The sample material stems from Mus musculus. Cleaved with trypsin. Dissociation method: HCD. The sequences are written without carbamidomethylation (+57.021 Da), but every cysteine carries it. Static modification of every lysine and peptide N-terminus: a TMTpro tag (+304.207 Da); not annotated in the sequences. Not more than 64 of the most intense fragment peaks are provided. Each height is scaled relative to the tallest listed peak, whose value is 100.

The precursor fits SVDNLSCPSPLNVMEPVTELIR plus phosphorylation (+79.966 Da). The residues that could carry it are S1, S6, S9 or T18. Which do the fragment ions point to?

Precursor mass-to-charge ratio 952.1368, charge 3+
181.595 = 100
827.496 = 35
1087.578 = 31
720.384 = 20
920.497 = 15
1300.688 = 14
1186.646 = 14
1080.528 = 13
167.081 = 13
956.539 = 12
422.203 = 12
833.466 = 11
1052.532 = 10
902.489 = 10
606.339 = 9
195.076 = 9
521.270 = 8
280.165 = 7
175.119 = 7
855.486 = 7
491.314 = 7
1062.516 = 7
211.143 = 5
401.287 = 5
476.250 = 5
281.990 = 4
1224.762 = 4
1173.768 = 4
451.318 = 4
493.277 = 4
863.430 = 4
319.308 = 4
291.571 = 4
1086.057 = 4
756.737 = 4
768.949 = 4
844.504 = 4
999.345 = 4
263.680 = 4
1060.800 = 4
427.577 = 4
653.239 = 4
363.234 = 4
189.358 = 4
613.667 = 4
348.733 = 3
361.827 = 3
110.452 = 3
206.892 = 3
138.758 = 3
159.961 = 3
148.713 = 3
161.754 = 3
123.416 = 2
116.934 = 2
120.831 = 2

The site of modification is S9; the peptide is SVDNLSCPS[Phospho]PLNVMEPVTELIR. Ion evidence (b6 at 920.497 and b7 at 1080.528) fits S9, not S6. The assignment to S9 agrees with b4 at 720.384, b6 at 920.497 and b7 at 1080.528, while the assignment to S1 does not. Localization to S9 is in line with y7 at 827.496, y9 at 1087.578 and y11 at 1300.688; localization to T18 is not.

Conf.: firm, 99%
Ion assignments: y1 at 175.119; internal-PL at 211.143; y3 at 401.287; b2 at 491.314; b3 at 606.339; b4 at 720.384; y7 at 827.496; b5 at 833.466; b6-H2O at 902.489; b6 at 920.497; y8 at 956.539; a7 at 1052.532; b7-H2O at 1062.516; b7 at 1080.528; y9 at 1087.578; y10 at 1186.646; y11 at 1300.688